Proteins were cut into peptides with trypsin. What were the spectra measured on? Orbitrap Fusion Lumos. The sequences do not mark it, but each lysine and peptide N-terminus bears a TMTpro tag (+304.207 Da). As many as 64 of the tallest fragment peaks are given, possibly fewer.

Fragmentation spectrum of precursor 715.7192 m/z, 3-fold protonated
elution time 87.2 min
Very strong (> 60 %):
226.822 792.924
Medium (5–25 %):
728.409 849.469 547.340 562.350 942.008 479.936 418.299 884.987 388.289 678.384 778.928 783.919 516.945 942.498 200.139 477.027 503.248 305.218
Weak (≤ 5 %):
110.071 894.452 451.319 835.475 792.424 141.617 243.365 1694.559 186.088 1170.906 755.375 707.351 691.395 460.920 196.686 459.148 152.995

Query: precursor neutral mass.
2144.136 Da, where the mass equals 3 times (m/z − 1.00728).

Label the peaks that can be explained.
b1 +I at 418.299 | b2 +E at 547.340 | b3 +M at 678.384 | b5 +DT at 894.452 | b7++ +EK at 728.409 | b8++ +E at 792.924 | b9++ +L at 849.469 | b10++ +A at 884.987 | b11++ +N at 942.008 | b8-H2O++ at 783.919 | internal-AN at 186.088 | internal-EK at 562.350 | internal-EKE at 691.395

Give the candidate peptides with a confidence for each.
IEMDTEKELANLM (very strong)

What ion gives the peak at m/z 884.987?
m/z 884.987 corresponds to b10++, i.e. the first 10 residues (IEMDTEKELA), charge 2+.